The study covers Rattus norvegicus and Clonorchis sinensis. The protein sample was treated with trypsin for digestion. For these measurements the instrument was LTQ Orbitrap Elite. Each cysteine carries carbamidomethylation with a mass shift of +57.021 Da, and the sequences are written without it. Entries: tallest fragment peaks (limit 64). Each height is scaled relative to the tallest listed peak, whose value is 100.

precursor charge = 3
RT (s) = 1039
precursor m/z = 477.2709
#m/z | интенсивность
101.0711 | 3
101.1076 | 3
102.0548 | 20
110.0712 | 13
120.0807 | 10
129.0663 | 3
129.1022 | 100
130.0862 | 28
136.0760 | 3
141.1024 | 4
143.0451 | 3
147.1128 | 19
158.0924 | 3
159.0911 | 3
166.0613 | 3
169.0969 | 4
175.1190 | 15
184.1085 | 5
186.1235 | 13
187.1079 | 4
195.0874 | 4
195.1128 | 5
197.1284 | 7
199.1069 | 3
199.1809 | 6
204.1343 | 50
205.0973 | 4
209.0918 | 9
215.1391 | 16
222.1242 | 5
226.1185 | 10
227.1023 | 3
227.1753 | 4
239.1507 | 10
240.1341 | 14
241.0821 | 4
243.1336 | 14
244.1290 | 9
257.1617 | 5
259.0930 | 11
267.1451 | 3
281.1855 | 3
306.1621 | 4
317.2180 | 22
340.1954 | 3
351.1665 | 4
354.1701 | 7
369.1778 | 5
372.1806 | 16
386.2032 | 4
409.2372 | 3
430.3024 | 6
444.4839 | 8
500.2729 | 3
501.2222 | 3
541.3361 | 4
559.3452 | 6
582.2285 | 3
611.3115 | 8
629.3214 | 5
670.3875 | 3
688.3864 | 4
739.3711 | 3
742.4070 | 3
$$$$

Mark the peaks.
147.11 -> y1 +K, 204.13 -> y2 +G, 317.22 -> y3 +L, 430.30 -> y4 +L, 186.12 -> b2 +GK, 257.16 -> b3 +A, 129.10 -> y1-H2O, 130.09 -> y1-NH3, 187.11 -> y2-NH3, 541.34 -> y5-NH3, 169.10 -> b2-NH3, 239.15 -> b3-H2O, 240.13 -> b3-NH3, 120.08 -> b3-H2O 2+, 101.07 -> imm(Q), 101.11 -> imm(K)

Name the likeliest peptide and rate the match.
GKADMRNVQLLGK
Certainty: very strong

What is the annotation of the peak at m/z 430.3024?
The peak at m/z 430.3024 is assigned to y4, which represents the last 4 residues (LLGK), charge 1+.